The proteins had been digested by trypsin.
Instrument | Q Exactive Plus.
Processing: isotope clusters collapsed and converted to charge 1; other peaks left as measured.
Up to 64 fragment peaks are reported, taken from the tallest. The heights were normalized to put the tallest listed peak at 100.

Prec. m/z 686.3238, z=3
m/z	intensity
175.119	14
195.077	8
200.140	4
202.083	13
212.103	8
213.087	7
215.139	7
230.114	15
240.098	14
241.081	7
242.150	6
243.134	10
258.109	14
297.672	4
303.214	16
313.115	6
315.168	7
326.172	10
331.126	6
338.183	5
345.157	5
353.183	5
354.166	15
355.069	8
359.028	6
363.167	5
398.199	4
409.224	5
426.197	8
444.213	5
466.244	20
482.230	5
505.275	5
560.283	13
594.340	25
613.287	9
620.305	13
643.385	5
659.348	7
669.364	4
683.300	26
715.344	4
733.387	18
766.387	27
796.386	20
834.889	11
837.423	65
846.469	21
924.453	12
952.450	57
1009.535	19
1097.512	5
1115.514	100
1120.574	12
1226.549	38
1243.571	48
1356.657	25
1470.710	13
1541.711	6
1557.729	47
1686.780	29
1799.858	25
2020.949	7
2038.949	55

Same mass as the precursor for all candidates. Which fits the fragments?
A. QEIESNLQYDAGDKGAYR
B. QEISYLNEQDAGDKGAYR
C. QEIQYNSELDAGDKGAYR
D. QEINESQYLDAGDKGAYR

A fits best.

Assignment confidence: 99%
Peak identities:
ion	m/z
y1	175.119
internal SN	202.083
internal EI-CO	215.139
a2	230.114
b2-H2O	240.098
b2-NH3	241.081
internal LQ	242.150
internal EI	243.134
b2	258.109
y5++	297.672
internal ESN-H2O	313.115
internal SNL	315.168
internal ESN	331.126
y2	338.183
b3-H2O	353.183
b3-NH3	354.166
y3	409.224
internal IESN	444.213
y4	466.244
b4-H2O	482.230
y5	594.340
y11-H2O++	613.287
b6-H2O	683.300
y7	766.387
b7-H2O	796.386
y15-H2O++	834.889
y8	837.423
b8-H2O	924.453
y9	952.450
y10-H2O	1097.512
y10	1115.514
y11-NH3	1226.549
y11	1243.571
y12	1356.657
y13	1470.710
y14	1557.729
y15	1686.780
y16	1799.858